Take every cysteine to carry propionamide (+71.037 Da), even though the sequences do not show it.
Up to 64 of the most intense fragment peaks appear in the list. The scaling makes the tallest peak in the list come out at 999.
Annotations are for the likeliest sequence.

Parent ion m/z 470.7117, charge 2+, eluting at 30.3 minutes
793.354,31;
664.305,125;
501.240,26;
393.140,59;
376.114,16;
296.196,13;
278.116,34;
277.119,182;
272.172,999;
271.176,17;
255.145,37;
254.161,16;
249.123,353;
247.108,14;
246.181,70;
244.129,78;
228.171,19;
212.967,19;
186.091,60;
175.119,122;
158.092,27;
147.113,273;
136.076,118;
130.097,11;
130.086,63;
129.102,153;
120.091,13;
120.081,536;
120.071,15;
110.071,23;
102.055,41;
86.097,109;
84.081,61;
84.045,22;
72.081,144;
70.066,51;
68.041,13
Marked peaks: y1 +R 175.119, y2 +P 272.172, y4 +ND 501.240, y5 +Y 664.305, y6 +E 793.354, b2 +FE 277.119, y1-17 158.092, y2-18 254.161, y2-17 255.145, a2 249.123, int. YN 278.116, int. YND 393.140, imm(P) 70.066, imm(E-18) 84.045, imm(E) 102.055, imm(F) 120.081, imm(Y) 136.076
Possible peptides:
- FEYNDPR | 99%
Elemental formula: C42H57N11O14
Calculated monoisotopic mass: 939.4086 Da
Intensity explained: 70%
Bond coverage: 5 of 6
Precursor neutral mass: 939.409 Da
Residues whose order the peaks leave open: N4-D5

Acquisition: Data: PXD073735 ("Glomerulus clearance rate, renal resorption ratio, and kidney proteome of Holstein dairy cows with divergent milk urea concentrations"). The sample under study is from Bos taurus. Sample conditions: strain: German Holstein; material: kidney cortex and medulla; medium: total mixed ration, 15% crude protein. The proteins had been digested by trypsin. Tandem mass spectra were obtained on Q Exactive HF.